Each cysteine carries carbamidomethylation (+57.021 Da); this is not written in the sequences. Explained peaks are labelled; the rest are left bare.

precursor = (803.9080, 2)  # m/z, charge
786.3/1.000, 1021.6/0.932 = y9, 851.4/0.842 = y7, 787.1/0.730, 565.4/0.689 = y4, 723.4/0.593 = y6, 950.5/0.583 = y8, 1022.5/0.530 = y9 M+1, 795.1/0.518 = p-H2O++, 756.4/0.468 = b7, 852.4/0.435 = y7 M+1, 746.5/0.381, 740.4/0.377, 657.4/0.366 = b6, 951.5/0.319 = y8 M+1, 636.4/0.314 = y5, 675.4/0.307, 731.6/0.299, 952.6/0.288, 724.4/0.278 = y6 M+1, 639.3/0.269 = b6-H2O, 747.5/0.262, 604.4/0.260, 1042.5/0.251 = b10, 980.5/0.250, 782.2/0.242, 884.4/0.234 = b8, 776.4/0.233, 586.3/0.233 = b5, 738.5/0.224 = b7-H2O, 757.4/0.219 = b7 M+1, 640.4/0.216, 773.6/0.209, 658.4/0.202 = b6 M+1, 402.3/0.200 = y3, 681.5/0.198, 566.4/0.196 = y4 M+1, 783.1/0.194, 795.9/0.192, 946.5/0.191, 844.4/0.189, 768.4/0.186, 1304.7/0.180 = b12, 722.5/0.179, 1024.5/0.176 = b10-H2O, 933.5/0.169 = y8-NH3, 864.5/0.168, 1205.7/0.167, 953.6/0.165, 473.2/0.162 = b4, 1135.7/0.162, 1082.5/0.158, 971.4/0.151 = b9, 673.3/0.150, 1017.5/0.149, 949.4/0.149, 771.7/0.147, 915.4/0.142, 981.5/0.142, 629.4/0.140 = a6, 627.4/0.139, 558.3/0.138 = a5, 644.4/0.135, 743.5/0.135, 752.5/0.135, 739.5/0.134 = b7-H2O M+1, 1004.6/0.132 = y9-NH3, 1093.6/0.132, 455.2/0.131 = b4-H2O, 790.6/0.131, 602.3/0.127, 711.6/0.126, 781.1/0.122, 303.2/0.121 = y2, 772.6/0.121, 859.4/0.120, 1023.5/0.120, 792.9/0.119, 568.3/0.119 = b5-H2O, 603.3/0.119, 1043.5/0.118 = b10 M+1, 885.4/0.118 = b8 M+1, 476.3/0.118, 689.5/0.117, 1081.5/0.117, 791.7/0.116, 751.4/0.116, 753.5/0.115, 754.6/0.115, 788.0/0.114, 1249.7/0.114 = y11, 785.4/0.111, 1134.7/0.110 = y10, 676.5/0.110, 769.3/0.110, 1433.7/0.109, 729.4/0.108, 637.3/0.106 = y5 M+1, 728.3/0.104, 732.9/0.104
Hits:
1. EDLDIAVQSAYVQR	0.99
PTMs: none
Chemical formula: C69H111N19O25
Calculated mass: 1605.7999 Da
Cleavages seen: 10 of 13
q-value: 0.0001
Source protein: Uncharacterized protein (CHLRE_14g625750v5, A0A2K3CYB4)
Residues: 208-221
Neutral mass: 1605.801 Da
Residues whose order the peaks leave open: E1-L3, Q13-R14

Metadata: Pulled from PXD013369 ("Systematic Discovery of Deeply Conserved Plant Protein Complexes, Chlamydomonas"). The sample comes from Chlamydomonas reinhardtii. Recorded for this sample: run type: fraction series; material: whole cells; fraction: 50. Digestion of the proteins employed trypsin. Frag. method: CID. Expect fragment mass errors of up to 0.5 m/z.